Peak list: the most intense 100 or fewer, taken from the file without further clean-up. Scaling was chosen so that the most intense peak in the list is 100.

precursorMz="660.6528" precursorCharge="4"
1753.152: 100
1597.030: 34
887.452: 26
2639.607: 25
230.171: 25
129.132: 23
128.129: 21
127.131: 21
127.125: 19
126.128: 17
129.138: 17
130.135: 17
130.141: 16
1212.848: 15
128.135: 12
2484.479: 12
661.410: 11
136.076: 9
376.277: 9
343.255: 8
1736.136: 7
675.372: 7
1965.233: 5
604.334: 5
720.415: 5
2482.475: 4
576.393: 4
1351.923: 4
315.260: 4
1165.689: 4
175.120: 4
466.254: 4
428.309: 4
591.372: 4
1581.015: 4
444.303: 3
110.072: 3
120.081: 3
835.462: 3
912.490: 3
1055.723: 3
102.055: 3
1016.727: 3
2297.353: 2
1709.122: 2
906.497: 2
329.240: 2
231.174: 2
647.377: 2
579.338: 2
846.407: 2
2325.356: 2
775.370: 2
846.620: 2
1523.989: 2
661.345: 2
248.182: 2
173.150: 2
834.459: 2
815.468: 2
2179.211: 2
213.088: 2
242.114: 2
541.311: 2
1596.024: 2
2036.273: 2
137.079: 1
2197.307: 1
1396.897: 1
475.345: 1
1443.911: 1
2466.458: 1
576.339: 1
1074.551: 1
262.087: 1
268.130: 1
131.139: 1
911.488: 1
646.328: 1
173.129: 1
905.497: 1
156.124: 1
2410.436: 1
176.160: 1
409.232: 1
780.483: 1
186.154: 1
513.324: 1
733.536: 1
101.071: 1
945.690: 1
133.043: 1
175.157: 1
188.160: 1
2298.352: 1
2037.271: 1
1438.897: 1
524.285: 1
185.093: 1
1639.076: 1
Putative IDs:
1. (+229.16)-LTC(+57.02)APDPSTVRPVAVLK(+229.16)K(+229.16) [very strong]
PTMs: a TMT 6/10/11-plex tag on the N-terminus, carbamidomethylation on C3, a TMT 6/10/11-plex tag on K17 and a TMT 6/10/11-plex tag on K18
Molecular formula: C110[13C]12H210N27[15N]3O31S
Precursor mass error: +0.3 ppm
Explained intensity: 71%
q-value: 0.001
Protein: Leukocyte receptor cluster member 8 (LENG8, Q96PV6)
Precursor neutral mass: 2638.582 Da
Order not fixed by the main ion series: P5-D6, P7-R11, P12-V13
Marked peaks: {"376.28": "y1", "733.54": "y2", "846.62": "y3", "945.69": "y4", "1016.73": "y5", "1212.85": "y7", "1753.15": "y12", "1965.23": "y14", "2036.27": "y15", "2297.35": "y17", "343.26": "b1", "444.30": "b2", "604.33": "b3", "675.37": "b4", "887.45": "b6", "1351.92": "y8-NH3", "1639.08": "y11-NH3", "1736.14": "y12-NH3", "315.26": "a1", "576.34": "a3", "647.38": "a4", "2639.61": "precursor", "185.09": "int PS", "213.09": "int PD", "262.09": "int TC(+57.02)", "541.31": "int PSTVR", "133.04": "imm C(cam)", "230.17": "whole tag", "126.13": "tag reporter", "127.13": "tag reporter", "127.13": "tag reporter", "128.13": "tag reporter", "128.14": "tag reporter", "129.13": "tag reporter", "129.14": "tag reporter", "130.14": "tag reporter", "130.14": "tag reporter", "131.14": "tag reporter", "231.17": "whole tag M+1", "2037.27": "y15 M+1", "2298.35": "y17 M+1"}

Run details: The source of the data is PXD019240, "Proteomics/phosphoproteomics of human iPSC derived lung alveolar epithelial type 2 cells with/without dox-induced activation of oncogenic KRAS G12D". Taxonomy: Homo sapiens. The sample was digested using trypsin. Which instrument? Q Exactive HF-X. Fragment peaks have been charge-reduced to 1+ wherever their charge could be determined.